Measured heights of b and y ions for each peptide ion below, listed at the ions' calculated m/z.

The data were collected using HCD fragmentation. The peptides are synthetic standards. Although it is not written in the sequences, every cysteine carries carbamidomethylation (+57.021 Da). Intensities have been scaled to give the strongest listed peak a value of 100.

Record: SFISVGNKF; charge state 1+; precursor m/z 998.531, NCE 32
235.1077	100	b2
294.1812	47	y2
348.1918	47	b3
408.2242	39	y3
435.2238	62	b4
465.2456	96	y4
564.3140	53	y5
651.3461	78	y6
764.4301	19	y7

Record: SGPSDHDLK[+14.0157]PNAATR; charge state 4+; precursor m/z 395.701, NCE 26
145.0608	15	b2
175.1190	3	y1
242.1135	1	b3
276.1666	1	y2
315.1719	3	y6++
379.5439	12	y10+++
386.2272	3	y7++
417.8862	7	y11+++
442.7693	33	y8++
446.8969	43	y12+++
479.2478	100	y13+++
498.2549	68	y14+++
500.2827	20	y9++
568.8122	17	y10++
626.3256	13	y11++
629.3365	16	y6
669.8417	30	y12++
771.4471	1	y7
884.5312	1	y8

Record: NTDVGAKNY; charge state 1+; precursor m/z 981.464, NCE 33
216.0979	86	b2
296.1241	25	y2
331.1248	76	b3
424.2191	100	y3
430.1932	24	b4
487.2147	36	b5
495.2562	22	y4
552.2776	63	y5
558.2518	44	b6
651.3461	40	y6
686.3468	17	b7
766.3730	20	y7
800.3897	47	b8
867.4207	9	y8

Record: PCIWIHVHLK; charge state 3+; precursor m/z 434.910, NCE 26
147.1128	55	y1
258.0907	57	b2
260.1969	37	y2
317.1952	32	y5++
371.1747	39	b3
373.7372	5	y6++
397.2558	36	y3
404.2021	44	b6++
453.7364	11	b7++
466.7769	25	y7++
496.3242	58	y4
522.2658	65	b8++
523.3189	40	y8++
557.2541	52	b4
578.8079	24	b9++
603.3342	100	y9++
633.3831	71	y5
670.3381	31	b5
746.4672	25	y6
807.3970	13	b6
906.4655	22	b7
932.5465	37	y7
1043.5244	4	b8

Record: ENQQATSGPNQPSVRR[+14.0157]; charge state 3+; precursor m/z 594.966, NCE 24
244.0928	5	b2
314.6981	6	y5++
372.1514	5	b3
378.7274	1	y6++
484.2752	8	y8++
500.2100	3	b4
512.7859	29	y9++
556.3020	44	y10++
571.2471	3	b5
606.8258	87	y11++
642.3444	100	y12++
706.3737	55	y13++
770.4030	22	y14++

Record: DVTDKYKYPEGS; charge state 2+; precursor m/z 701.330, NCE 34
106.0499	7	y1
163.0713	7	y2
215.1026	50	b2
292.1139	6	y3
316.1503	11	b3
389.1667	100	y4
431.1772	7	b4
486.2453	10	y8++
507.2505	4	b8++
543.7587	5	y9++
552.2300	30	y5
555.7769	4	b9++
559.2722	5	b5
594.2826	19	y10++
620.2982	4	b10++
643.8168	5	y11++
648.8090	4	b11++
680.3250	20	y6
722.3356	17	b6
843.3883	18	y7
850.4305	6	b7
971.4833	9	y8
1013.4938	17	b8
1086.5103	8	y9
1187.5579	8	y10

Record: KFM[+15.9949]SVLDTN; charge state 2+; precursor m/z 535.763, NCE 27
133.0608	100	y1
234.1084	56	y2
276.1707	3	b2
305.1569	3	b5++
349.1354	14	y3
361.6989	4	b6++
419.2124	5	b7++
423.2061	16	b3
462.2195	12	y4
469.7362	13	b8++
510.2381	4	b4
609.3065	51	b5
648.3199	2	y6
722.3906	57	b6
795.3553	1	y7
837.4175	70	b7
938.4652	46	b8

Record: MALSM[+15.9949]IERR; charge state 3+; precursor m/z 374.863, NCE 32
166.1137	48	y2++
175.1190	100	y1
203.0849	21	b2
230.6350	3	y3++
287.1770	18	y4++
331.2201	52	y2
360.6947	3	y5++
404.2107	27	y6++
460.2627	15	y3
460.7527	33	y7++
496.2713	55	y8++
573.3467	12	y4